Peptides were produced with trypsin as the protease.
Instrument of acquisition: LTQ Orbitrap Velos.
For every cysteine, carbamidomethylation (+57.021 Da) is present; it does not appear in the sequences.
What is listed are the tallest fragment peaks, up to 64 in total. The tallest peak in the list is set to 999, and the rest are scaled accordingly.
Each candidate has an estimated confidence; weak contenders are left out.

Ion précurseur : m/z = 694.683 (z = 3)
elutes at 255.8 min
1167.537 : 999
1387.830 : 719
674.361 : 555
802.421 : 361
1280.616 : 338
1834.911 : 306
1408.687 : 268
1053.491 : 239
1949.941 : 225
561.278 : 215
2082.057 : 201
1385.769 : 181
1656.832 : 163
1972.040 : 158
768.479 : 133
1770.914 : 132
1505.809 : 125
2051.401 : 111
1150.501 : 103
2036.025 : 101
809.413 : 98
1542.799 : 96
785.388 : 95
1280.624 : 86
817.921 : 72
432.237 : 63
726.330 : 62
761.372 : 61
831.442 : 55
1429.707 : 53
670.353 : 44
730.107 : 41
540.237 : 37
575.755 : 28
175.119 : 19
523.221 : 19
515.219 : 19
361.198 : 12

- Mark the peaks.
  175.12	y1 +R
361.20	y2 +W
432.24	y3 +A
561.28	y4 +E
674.36	y5 +L
802.42	y6 +Q
1429.71	y11
1542.80	y12 +L
1656.83	y13 +N
1770.91	y14 +N
540.24	b5
809.41	b7 +LR
1053.49	b9 +DE
1167.54	b10 +N
1280.62	b11 +L
1408.69	b12 +Q
761.37	b13²⁺ +L
785.39	y6-NH3
523.22	b5-NH3
1150.50	b10-NH3
575.76	b10-NH3²⁺
515.22	int(RDEN)

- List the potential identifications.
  {"(pyro)-QSLNNLRDENLQLEAWR": "99%"}

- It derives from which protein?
  Uncharacterized protein (LOC112290479, A0A2K1JLQ9), residues 777 to 793.

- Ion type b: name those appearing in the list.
  b5, b7, b9, b10, b11, b12 and b13.